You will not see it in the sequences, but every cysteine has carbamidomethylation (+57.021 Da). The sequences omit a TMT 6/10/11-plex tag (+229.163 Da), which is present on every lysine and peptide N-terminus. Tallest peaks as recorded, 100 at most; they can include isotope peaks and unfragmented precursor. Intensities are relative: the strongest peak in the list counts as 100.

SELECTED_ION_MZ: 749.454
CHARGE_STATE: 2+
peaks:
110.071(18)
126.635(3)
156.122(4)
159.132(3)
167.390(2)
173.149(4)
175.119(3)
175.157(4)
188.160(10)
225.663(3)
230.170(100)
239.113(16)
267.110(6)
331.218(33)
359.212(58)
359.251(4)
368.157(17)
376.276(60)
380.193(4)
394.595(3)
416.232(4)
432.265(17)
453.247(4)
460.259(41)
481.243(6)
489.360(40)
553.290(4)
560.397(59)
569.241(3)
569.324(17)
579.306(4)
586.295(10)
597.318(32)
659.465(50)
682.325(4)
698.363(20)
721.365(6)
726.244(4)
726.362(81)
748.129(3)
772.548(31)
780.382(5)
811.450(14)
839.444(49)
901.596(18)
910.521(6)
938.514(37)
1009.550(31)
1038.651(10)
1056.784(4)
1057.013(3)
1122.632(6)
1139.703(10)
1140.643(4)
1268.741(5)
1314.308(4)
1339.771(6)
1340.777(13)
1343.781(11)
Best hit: ETHEIVAIK
Match probability: 0.50
Other contenders: ETHEIVALK - 0.50
The sequence fits with Ile and with Leu.
Measured neutral mass: 1496.893 Da
Ions assigned, taking the likeliest candidate:
m/z 110.071: imm H
m/z 230.170: tag ion
m/z 239.113: internal TH
m/z 267.110: internal HE
m/z 331.218: a1
m/z 359.212: b1
m/z 359.251: y1-NH3
m/z 368.157: internal THE
m/z 376.276: y1
m/z 380.193: internal HEI
m/z 432.265: a2
m/z 460.259: b2
m/z 481.243: internal THEI
m/z 489.360: y2
m/z 560.397: y3
m/z 569.324: a3
m/z 579.306: b3-H2O
m/z 597.318: b3
m/z 659.465: y4
m/z 698.363: a4
m/z 726.362: b4
m/z 772.548: y5
m/z 811.450: a5
m/z 839.444: b5
m/z 901.596: y6
m/z 910.521: a6
m/z 938.514: b6
m/z 1009.550: b7
m/z 1038.651: y7
m/z 1122.632: b8
m/z 1139.703: y8

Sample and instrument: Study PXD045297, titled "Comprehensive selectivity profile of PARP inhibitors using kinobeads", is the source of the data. Organism of origin: Homo sapiens. The sample: material: lysate mix of HEK293, K-562, HepG2 cells and placenta; method: kinobeads pull-down, TMT labelled. Digestion protease: trypsin.